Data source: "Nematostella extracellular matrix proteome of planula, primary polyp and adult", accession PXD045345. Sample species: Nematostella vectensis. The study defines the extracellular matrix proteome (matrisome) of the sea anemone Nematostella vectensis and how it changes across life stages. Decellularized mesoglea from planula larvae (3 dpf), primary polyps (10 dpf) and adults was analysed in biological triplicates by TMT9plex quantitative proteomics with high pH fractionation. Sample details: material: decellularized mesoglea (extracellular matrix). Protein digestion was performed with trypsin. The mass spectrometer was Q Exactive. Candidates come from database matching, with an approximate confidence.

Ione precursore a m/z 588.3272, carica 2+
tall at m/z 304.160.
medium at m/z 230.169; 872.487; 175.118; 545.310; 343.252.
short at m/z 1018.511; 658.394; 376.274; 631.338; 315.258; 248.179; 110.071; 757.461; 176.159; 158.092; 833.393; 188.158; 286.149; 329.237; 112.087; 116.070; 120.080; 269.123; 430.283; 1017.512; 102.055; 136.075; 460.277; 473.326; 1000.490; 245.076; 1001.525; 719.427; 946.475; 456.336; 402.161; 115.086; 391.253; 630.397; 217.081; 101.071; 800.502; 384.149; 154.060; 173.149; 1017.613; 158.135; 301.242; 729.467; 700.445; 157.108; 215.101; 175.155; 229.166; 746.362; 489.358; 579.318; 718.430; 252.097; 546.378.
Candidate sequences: {"[TMT6plex]-ISDIVDER": "99%"}
Modifications: a TMT 6/10/11-plex tag on the N-terminus | Monoisotopic mass: 1174.6397 Da | Explained intensity: 75% | Backbone bonds with an ion: 7 of 7 | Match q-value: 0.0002 | Source protein: Dynamin N-terminal domain-containing protein (NEMVEDRAFT_v1g171246, A7SJH7) | Location: 296-303 | Observed mass: 1174.640 Da
Peak annotations:
102.055,E immonium
112.087,R-NH3 immonium
157.108,y(1)-H2O
158.092,y(1)-NH3
175.118,y(1)
215.101,int. VD
217.081,int. DE-CO
230.169,cleaved tag
245.076,int. DE
286.149,y(2)-H2O
304.160,y(2)
315.258,a(1)
343.252,b(1)
402.161,y(3)-NH3
430.283,b(2)
545.310,b(3)
579.318,p-H2O²⁺
630.397,a(4)
631.338,y(5)
658.394,b(4)
729.467,a(5)
746.362,y(6)
757.461,b(5)
833.393,y(7)
872.487,b(6)
1001.525,b(7)